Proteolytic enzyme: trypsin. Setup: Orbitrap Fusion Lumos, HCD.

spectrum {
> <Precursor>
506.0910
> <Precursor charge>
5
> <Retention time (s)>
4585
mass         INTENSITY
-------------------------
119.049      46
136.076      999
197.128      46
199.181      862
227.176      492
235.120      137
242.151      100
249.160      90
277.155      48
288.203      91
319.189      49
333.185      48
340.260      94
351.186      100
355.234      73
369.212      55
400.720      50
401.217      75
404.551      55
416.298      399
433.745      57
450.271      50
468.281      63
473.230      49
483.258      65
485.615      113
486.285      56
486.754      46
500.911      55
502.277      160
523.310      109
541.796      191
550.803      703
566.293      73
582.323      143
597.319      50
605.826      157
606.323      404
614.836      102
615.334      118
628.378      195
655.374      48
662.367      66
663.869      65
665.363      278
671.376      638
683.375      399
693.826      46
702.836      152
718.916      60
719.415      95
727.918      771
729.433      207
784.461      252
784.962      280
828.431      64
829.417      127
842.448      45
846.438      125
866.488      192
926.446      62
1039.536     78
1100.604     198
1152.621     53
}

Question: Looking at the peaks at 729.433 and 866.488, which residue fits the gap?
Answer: That is a gap of 137.055, so it matches histidine (H) (residue mass 137.059).

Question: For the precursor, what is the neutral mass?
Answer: 2525.419 Da, the result of (m/z minus 1.00728) times 5.

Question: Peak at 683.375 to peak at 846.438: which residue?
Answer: The gap equals 163.063 and corresponds to tyrosine (Y), which has a residue mass of 163.063.

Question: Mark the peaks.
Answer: 416.298: y3; 628.378: y5; 729.433: y6; 866.488: y7; 433.745: y7++; 502.277: y8++; 1100.604: y9; 550.803: y9++; 614.836: y10++; 671.376: y11++; 727.918: y12++; 485.615: y12+++; 784.461: y13++; 523.310: y13+++; 197.128: b2; 468.281: b5; 582.323: b6; 683.375: b7; 846.438: b8; 541.796: y9-H2O++; 605.826: y10-H2O++; 606.323: y10-NH3++; 662.367: y11-H2O++; 718.916: y12-H2O++; 450.271: b5-H2O; 665.363: b7-H2O; 828.431: b8-H2O; 829.417: b8-NH3; 199.181: int(LL-CO); 227.176: int(LL); 235.120: int(PH); 242.151: int(IQ); 249.160: int(YL-CO); 277.155: int(YL); 340.260: int(LLL); 355.234: int(LIQ); 369.212: int(PLSA); 473.230: int(PHHT); 483.258: int(PLSAN); 136.076: Imm-Y; 615.334: y10++ M+1; 719.415: y12-H2O++ M+1; 784.962: y13++ M+1

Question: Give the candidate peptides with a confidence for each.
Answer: VPLSANTYLLLIQPHHTPDLRK (0.98)